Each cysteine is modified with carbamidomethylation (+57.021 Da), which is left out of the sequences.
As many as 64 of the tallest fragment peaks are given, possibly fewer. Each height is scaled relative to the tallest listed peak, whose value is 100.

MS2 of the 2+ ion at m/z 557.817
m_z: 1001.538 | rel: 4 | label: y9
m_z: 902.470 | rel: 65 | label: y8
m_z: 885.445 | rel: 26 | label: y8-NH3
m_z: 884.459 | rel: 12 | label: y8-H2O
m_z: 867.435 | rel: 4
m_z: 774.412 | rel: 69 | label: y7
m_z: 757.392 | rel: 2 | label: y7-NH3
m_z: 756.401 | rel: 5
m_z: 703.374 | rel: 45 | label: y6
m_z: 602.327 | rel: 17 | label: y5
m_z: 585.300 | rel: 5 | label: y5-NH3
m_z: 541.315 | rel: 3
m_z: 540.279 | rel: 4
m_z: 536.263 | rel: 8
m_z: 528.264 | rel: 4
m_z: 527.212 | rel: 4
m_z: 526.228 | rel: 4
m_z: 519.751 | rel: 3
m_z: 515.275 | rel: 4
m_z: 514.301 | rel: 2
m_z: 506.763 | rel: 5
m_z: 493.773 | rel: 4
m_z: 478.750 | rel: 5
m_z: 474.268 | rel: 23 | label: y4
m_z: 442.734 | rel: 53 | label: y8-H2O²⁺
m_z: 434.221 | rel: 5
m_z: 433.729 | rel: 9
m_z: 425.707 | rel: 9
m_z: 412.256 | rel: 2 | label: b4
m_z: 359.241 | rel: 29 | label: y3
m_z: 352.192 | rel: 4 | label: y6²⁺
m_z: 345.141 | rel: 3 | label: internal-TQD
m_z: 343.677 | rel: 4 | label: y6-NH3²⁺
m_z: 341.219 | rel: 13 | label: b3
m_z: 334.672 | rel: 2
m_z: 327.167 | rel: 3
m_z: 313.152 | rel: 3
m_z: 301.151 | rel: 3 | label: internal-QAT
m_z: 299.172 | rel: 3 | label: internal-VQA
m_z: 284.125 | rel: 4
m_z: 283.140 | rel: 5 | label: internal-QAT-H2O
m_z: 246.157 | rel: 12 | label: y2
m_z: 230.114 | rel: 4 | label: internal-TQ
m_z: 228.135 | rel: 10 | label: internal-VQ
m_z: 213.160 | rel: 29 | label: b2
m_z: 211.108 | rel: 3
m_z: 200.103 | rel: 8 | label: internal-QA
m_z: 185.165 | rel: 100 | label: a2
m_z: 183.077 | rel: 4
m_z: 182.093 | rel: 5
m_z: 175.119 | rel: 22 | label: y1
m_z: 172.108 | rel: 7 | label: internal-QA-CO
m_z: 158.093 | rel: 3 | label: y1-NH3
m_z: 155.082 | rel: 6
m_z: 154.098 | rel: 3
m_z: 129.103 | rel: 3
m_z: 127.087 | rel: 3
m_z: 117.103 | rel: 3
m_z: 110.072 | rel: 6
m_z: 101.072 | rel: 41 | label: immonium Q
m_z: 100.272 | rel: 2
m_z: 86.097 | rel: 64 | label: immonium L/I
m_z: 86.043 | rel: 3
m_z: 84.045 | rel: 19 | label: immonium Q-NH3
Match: LVQATQDLAR, almost certain
PTMs: none
Chemical formula: C47H83N15O16
Monoisotopic mass: 1113.6142 Da
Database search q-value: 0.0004
Protein: Toluene efflux pump periplasmic linker protein TtgA (ttgA, A0A0S4KRY5)
Protein's organism: Candidatus Nitrospira

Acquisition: The sample material stems from Candidatus Nitrospira inopinata. enzyme=trypsin. Note that the data were acquired on Q Exactive HF with HCD fragmentation.